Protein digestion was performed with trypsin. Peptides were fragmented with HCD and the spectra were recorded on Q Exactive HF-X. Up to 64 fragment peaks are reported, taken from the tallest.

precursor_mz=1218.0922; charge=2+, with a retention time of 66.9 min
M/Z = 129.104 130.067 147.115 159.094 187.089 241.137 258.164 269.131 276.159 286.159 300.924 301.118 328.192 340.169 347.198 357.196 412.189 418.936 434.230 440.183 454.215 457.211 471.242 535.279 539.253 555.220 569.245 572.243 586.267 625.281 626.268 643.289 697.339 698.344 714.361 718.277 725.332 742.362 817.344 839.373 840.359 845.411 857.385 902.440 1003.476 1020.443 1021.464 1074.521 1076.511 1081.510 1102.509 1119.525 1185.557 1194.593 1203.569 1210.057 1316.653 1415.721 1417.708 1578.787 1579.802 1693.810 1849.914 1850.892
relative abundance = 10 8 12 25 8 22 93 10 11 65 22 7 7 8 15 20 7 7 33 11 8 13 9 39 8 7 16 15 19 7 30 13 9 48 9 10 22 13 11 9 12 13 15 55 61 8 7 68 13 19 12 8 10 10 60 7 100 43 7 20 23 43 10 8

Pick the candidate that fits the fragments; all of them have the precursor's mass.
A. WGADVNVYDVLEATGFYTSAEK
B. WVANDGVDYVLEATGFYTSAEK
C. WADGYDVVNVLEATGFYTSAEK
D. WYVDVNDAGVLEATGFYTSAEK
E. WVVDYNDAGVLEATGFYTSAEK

Result: B, WVANDGVDYVLEATGFYTSAEK.

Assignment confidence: confident, 99%
Peaks accounted for: y12 (1316.653) | a2 (258.164) | y10 (1074.521) | b2 (286.159) | y9 (1003.476) | y11 (1203.569) | y8 (902.440) | y6 (698.344) | y13 (1415.721) | y15 (1693.810) | y5 (535.279) | y4 (434.230) | b6-NH3 (626.268) | immonium W (159.094) | y14 iso1 (1579.802) | b7-NH3 (725.332) | b3 (357.196) | y14 (1578.787) | b5 (586.267) | b5-NH3 (569.245) | y3 (347.198) | b8 (857.385) | y7 (845.411) | b7 (742.362) | b6 (643.289) | y1 (147.115) | b8-NH3 (840.359) | y2 (276.159) | y11-H2O (1185.557) | y17 (1849.914) | y1-H2O (129.104) | a7 (714.361) | b8-H2O (839.373) | b4 (471.242) | b10 (1119.525) | b4-NH3 (454.215) | int(FYT) (412.189) | b6-H2O (625.281) | int(AND) (301.118)